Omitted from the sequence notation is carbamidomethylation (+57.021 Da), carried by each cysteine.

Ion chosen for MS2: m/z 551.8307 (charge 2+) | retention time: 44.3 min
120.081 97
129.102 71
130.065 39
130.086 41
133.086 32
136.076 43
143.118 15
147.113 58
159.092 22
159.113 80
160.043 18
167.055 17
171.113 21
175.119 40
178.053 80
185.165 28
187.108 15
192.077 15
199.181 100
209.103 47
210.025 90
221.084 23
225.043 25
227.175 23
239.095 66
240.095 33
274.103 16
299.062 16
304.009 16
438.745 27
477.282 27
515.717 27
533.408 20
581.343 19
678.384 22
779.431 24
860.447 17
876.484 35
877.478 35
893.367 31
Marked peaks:
147.113  y1
678.384  y6
779.431  y7
876.484  y8
438.745  y8^2
227.175  b2
129.102  y1-H2O
130.086  y1-NH3
199.181  a2
120.081  F immonium
Best hit: LIPTSFSPLK
How sure: 80%

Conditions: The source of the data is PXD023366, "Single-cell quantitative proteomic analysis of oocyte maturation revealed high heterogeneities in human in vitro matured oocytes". The biological source of the sample is Homo sapiens. Experimental condition: material: oocyte (single cell); time: metaphase II; treatment: in vitro maturation. Proteins were cut into peptides with trypsin. How were the spectra acquired? On Q Exactive HF, using HCD.